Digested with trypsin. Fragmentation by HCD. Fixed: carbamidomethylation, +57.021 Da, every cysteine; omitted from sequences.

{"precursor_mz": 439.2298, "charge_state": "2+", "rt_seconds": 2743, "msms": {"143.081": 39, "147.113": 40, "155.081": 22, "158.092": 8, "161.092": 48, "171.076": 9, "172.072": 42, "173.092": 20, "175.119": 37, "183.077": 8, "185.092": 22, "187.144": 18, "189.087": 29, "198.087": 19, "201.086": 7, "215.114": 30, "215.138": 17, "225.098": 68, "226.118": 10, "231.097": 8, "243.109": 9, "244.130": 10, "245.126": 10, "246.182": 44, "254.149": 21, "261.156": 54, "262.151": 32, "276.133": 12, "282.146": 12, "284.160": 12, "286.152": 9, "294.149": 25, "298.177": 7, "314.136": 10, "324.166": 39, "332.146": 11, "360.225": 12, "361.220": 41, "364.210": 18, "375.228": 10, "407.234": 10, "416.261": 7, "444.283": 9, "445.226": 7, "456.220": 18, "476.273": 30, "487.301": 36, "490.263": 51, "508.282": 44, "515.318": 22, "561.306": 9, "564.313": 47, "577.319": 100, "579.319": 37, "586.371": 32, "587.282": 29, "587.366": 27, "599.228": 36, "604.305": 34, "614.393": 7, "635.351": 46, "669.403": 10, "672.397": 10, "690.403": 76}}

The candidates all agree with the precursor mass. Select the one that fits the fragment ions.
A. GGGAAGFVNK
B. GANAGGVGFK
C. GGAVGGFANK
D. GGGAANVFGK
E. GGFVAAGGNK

A, peptide GGGAAGFVNK. Matched b and y ions per candidate: 7 for A, 5 for B, 2 for C, 5 for D and 2 for E.

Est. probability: 0.99
Annotated peaks: 225.098 b4-H2O, 261.156 y2, 490.263 y4-NH3, 564.313 y5, 635.351 y6, 172.072 b3, 147.113 y1, 215.114 a4, 360.225 y3, 276.133 int(AGF), 244.130 y2-NH3, 243.109 b4